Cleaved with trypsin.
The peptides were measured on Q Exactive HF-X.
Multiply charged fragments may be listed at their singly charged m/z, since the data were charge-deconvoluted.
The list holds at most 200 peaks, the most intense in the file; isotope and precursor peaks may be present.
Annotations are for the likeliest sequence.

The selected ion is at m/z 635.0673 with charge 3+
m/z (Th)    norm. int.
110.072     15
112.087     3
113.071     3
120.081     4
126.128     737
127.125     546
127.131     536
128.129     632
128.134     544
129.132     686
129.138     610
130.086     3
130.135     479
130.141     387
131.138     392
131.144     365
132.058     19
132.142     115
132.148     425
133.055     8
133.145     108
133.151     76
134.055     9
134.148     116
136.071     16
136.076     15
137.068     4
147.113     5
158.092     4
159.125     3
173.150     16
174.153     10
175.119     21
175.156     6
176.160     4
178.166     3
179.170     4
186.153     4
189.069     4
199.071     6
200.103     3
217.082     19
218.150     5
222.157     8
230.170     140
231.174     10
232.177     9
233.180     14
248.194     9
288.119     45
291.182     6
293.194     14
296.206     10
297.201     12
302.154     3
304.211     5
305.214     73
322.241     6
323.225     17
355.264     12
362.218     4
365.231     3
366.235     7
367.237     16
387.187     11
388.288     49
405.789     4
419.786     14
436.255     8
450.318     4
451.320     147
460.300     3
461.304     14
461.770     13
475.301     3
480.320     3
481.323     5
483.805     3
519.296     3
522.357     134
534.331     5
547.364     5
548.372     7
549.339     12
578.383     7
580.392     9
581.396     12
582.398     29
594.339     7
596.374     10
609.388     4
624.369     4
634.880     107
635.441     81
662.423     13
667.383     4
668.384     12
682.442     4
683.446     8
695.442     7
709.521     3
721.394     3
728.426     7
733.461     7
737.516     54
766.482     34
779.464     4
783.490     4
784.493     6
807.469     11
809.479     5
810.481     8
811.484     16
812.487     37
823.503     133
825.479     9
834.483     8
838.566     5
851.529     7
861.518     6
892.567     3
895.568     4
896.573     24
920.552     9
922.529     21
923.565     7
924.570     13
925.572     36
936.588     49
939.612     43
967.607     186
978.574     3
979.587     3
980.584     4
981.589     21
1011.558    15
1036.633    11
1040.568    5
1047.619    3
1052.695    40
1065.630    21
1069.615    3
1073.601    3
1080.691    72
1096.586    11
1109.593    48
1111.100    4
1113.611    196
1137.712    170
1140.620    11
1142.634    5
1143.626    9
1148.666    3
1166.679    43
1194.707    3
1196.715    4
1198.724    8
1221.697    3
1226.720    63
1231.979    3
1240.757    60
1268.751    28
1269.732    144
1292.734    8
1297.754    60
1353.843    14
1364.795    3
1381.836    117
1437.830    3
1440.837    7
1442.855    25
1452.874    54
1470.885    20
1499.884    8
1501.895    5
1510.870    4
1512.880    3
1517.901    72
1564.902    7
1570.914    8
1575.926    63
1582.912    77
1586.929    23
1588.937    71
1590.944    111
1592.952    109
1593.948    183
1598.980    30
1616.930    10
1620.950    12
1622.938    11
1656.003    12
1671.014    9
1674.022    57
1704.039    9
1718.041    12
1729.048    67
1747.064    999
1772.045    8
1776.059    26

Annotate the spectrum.
126.13 = reporter, 127.13 = reporter, 127.13 = reporter, 128.13 = reporter, 128.13 = reporter, 129.13 = reporter, 129.14 = reporter, 130.14 = reporter, 130.14 = reporter, 131.14 = reporter, 131.14 = reporter, 132.14 = reporter, 132.15 = reporter, 133.15 = reporter, 133.15 = reporter, 134.15 = reporter, 302.15 = internal-IGM, 305.21 = intact tag, 419.79 = b2 2+, 451.32 = y1, 475.30 = b3-H2O 2+, 522.36 = y2, 709.52 = a1, 737.52 = b1, 766.48 = y4, 823.50 = y5, 838.57 = b2, 936.59 = y6, 939.61 = a3, 967.61 = b3, 1047.62 = y7-H2O, 1052.70 = a4, 1065.63 = y7, 1080.69 = b4, 1137.71 = b5, 1148.67 = y8-H2O, 1166.68 = y8, 1240.76 = a6, 1268.75 = b6, 1353.84 = a7, 1381.84 = b7, 1452.87 = b8

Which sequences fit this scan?
1. [TMTpro]-K[TMTpro]TEIGMLAK[TMTpro], probability 99%